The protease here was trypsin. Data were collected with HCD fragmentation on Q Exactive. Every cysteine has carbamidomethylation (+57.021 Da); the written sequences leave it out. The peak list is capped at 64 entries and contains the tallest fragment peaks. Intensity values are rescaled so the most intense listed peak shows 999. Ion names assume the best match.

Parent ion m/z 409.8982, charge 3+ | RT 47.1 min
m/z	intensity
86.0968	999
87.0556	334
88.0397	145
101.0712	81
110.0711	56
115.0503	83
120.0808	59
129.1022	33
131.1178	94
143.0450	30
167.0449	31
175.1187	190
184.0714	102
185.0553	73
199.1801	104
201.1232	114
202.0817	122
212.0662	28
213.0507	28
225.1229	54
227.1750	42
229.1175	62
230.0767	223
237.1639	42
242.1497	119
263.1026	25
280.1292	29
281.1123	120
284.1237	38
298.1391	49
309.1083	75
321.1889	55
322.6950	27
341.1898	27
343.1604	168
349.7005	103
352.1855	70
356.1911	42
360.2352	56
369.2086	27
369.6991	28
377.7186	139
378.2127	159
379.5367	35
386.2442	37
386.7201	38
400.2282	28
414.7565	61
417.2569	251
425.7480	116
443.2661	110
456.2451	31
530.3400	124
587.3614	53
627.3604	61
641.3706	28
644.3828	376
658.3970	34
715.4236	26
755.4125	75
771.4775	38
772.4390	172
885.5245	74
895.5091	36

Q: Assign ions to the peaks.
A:
| m/z | ion |
|---|---|
| 175.1187 | y1 |
| 417.2569 | y2 |
| 530.3400 | y3 |
| 644.3828 | y4 |
| 322.6950 | y4++ |
| 772.4390 | y5 |
| 386.7201 | y5++ |
| 885.5245 | y6 |
| 443.2661 | y6++ |
| 230.0767 | b2 |
| 343.1604 | b3 |
| 456.2451 | b4 |
| 400.2282 | y2-NH3 |
| 627.3604 | y4-NH3 |
| 755.4125 | y5-NH3 |
| 378.2127 | y5-NH3++ |
| 212.0662 | b2-H2O |
| 213.0507 | b2-NH3 |
| 87.0556 | a1 |
| 202.0817 | a2 |
| 199.1801 | internal-IL-CO |
| 201.1232 | internal-DI-CO |
| 227.1750 | internal-IL |
| 229.1175 | internal-DI |
| 242.1497 | internal-LQ |
| 356.1911 | internal-LQN |
| 86.0968 | Imm-L/I |
| 88.0397 | Imm-D |
| 101.0712 | Imm-Q |

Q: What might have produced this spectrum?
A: NDILQNLK(+114.04)R
Match probability: 0.99

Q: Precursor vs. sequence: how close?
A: The error is -0.3 ppm relative to the theoretical m/z of 409.8983.

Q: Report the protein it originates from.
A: Zinc finger SWIM domain-containing protein 8 (Zswim8, Q3UHH1), residues 1804 to 1812.

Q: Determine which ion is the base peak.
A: The peak at m/z 86.0968 is the ion Imm-L/I, which here means the immonium ion of leucine or isoleucine.